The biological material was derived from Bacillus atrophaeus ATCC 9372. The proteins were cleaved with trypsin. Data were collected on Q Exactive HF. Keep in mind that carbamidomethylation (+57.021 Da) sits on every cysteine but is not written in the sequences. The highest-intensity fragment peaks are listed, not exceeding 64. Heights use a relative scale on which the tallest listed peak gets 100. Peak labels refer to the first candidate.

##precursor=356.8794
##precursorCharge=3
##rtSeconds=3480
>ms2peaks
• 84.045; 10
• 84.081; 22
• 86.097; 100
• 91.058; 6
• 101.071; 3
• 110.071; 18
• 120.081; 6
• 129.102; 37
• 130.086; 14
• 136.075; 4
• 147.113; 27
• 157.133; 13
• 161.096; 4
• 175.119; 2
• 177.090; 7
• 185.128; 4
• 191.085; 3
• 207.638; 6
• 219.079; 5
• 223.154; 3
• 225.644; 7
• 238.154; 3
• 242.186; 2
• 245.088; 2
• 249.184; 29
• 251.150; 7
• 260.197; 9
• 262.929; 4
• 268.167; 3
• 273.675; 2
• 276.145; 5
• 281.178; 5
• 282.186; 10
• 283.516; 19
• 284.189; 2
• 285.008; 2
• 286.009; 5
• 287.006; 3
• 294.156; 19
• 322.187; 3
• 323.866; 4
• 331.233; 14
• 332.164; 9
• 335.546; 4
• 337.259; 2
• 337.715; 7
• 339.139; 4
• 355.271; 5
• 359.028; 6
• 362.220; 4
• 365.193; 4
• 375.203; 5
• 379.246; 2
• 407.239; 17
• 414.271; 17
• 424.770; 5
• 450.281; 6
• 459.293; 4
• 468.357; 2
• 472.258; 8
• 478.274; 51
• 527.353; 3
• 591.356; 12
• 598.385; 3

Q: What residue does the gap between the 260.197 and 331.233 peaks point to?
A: Gap: 71.036 | Match: alanine (A) | Residue mass: 71.037

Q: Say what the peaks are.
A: 147.11 [y1]; 260.20 [y2]; 331.23 [y3]; 294.16 [b3]; 407.24 [b4]; 478.27 [b5]; 591.36 [b6]; 130.09 [y1-NH3]; 242.19 [y2-H2O]; 414.27 [y4-CH4SO]; 527.35 [y5-CH4SO]; 276.15 [b3-H2O]; 129.10 [a2]; 379.25 [a4]; 450.28 [a5]; 335.55 [precursor-CH4SO+++]; 157.13 [int LA-CO]; 185.13 [int LA]; 191.09 [int M(+15.99)A-CO]; 219.08 [int M(+15.99)A]; 223.15 [int HL-CO]; 251.15 [int HL]; 322.19 [int HLA]; 332.16 [int AIM(+15.99)]; 84.08 [immonium K-NH3]; 86.10 [immonium L/I]; 110.07 [immonium H]

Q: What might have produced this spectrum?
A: {"GVHLAIM(+15.99)AIK": "99%"}

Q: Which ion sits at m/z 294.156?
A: mz=294.156; ion=b3; description=the first 3 residues (GVH), charge 1+

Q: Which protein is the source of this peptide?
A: 2-methylcitrate dehydratase (prpD, A0ABM5LYS3), residues 230 to 239.

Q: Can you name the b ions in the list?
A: b3, b4, b5 and b6.